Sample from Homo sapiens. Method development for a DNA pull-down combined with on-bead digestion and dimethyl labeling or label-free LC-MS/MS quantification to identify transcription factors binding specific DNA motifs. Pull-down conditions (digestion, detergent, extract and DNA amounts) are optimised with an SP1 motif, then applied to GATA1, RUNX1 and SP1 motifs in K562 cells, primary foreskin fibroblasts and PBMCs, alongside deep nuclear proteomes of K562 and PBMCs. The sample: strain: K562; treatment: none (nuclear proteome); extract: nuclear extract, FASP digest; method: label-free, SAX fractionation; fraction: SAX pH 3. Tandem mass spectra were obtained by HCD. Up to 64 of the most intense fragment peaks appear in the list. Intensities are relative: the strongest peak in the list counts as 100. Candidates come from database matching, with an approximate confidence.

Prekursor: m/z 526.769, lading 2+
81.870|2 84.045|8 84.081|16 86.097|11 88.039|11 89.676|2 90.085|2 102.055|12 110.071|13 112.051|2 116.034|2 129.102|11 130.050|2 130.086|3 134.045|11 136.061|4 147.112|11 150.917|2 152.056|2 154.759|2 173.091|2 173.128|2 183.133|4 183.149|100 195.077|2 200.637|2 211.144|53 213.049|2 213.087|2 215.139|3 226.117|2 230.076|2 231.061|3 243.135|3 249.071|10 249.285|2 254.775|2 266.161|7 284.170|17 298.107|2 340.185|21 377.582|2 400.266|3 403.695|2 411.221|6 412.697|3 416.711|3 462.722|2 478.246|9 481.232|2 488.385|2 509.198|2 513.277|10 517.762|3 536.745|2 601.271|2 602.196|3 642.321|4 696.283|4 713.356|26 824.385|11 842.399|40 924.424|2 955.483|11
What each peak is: 84.045 = immonium E-H2O, 84.081 = immonium K-NH3, 86.097 = immonium L/I, 102.055 = immonium E, 110.071 = immonium H, 129.102 = y1-H2O, 130.086 = y1-NH3, 147.112 = y1, 183.149 = a2, 211.144 = b2, 215.139 = internal LE-CO, 243.135 = internal LE, 266.161 = y2-H2O, 284.170 = y2, 340.185 = b3, 411.221 = b4, 412.697 = y7-H2O++, 478.246 = y8++, 513.277 = y4, 517.762 = prec-H2O++, 642.321 = y5, 713.356 = y6, 824.385 = y7-H2O, 842.399 = y7, 955.483 = y8
Putative peptide: PLEAETQHK (90%)
Mods: none
Molecular formula: C45H73N13O16
Share of listed intensity explained: 79%
Bonds covered: 7 of 8
Organism: Homo sapiens
Observed mass: 1051.523 Da